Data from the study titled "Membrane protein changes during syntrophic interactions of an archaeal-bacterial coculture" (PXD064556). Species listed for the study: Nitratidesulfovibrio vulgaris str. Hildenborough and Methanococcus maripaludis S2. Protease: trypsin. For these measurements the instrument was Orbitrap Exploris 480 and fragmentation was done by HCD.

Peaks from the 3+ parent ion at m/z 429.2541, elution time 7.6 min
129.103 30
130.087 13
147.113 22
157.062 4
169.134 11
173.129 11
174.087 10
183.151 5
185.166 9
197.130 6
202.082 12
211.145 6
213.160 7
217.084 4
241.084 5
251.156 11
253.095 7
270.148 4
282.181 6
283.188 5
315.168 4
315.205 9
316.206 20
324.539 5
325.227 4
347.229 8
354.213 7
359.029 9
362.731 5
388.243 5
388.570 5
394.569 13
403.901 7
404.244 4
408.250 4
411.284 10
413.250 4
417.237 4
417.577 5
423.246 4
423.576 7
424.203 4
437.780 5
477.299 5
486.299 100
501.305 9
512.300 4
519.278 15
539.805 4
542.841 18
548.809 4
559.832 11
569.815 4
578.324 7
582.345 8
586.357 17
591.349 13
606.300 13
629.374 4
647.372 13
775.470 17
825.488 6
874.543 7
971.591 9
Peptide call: NSLPVKKGDTVK (confidence 99%)
Modified residues: none
Chemical formula: C56H100N16O18
Mass error: +0.2 ppm
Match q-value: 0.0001
Source protein: Large ribosomal subunit protein uL24 (rpl24, Q6LXE2)
Species: Methanococcus maripaludis
Order taken from the database: G8-D9, T10-V11
Matched peaks:
129.103  y1-H2O
130.087  y1-NH3
147.113  y1
169.134  internal PV-CO
174.087  a2
183.151  internal LP-CO
197.130  internal PV
202.082  b2
211.145  internal LP
217.084  internal DT
315.168  b3
347.229  y3
404.244  b8-NH3^2+
423.576  parent-NH3^3+
477.299  y9-H2O^2+
486.299  y9^2+
519.278  y5
542.841  y10^2+
586.357  y11^2+
647.372  y6
775.470  y7
874.543  y8
971.591  y9